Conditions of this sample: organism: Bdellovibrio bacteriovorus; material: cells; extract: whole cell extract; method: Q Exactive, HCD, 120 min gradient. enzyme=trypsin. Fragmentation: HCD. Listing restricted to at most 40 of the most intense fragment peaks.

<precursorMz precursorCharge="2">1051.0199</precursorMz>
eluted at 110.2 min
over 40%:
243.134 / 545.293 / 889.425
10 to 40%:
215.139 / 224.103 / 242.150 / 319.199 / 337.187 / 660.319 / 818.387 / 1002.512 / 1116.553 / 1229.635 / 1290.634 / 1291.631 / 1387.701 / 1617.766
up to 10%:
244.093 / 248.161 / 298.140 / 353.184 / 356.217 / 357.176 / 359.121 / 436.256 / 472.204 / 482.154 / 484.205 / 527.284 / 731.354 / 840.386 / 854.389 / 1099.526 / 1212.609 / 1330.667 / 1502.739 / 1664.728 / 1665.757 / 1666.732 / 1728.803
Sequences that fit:
1) IEIQDDGTINIASADPEATK - 0.99
Calculated mass: 2100.0223 Da
Precursor error: +1.4 ppm
Explained intensity: 79%
Bond coverage: 15 of 19
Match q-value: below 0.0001
Taxon: Bdellovibrio bacteriovorus
Observed mass: 2100.025 Da
Order taken from the database: I1-E2, G7-T8, P16-E17, T19-K20
Peak labels: 215.139 [a2], 242.150 [IQ internal], 243.134 [b2], 244.093 [QD internal], 248.161 [y2], 298.140 [PEA internal], 319.199 [y3], 356.217 [b3], 357.176 [IQD internal], 359.121 [QDD internal], 472.204 [IQDD internal], 527.284 [y5-H2O], 545.293 [y5], 660.319 [y6], 731.354 [y7], 818.387 [y8], 854.389 [b8-H2O], 889.425 [y9], 1002.512 [y10], 1099.526 [b10], 1116.553 [y11], 1212.609 [b11], 1229.635 [y12], 1387.701 [y14], 1502.739 [y15], 1617.766 [y16], 1728.803 [y17-NH3]